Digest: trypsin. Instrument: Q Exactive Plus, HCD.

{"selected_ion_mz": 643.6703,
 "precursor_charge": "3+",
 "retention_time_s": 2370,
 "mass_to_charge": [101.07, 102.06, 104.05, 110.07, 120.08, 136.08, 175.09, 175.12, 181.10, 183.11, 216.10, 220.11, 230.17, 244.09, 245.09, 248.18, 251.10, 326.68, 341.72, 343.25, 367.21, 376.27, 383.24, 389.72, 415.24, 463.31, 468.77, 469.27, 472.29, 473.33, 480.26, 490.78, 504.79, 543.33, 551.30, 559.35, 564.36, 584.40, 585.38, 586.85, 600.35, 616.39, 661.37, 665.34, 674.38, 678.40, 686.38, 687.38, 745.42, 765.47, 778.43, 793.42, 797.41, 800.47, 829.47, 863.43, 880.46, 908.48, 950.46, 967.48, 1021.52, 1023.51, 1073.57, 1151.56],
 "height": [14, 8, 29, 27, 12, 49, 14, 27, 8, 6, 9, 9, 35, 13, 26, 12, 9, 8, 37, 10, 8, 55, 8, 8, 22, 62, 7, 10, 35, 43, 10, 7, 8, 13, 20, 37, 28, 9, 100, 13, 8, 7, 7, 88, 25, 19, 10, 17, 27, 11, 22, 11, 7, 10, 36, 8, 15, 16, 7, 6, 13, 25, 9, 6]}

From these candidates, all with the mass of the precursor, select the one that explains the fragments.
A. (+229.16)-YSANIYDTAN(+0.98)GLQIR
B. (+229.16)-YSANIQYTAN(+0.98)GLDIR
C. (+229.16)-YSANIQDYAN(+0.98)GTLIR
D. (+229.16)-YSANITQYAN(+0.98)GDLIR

(+229.16)-YSANIQDYAN(+0.98)GTLIR, labeled C. b and y ions matched: 6 for A, 7 for B, 12 for C and 6 for D.

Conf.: 99%
Peak identities:
101.07  imm Q
136.08  imm Y
175.12  y1
230.17  whole tag
244.09  int. AN(+0.98)G
480.26  b2
551.30  b3
559.35  y5
665.34  b4
674.38  y6
745.42  y7
778.43  b5
908.48  y8
1021.52  b7
1023.51  y9
1151.56  y10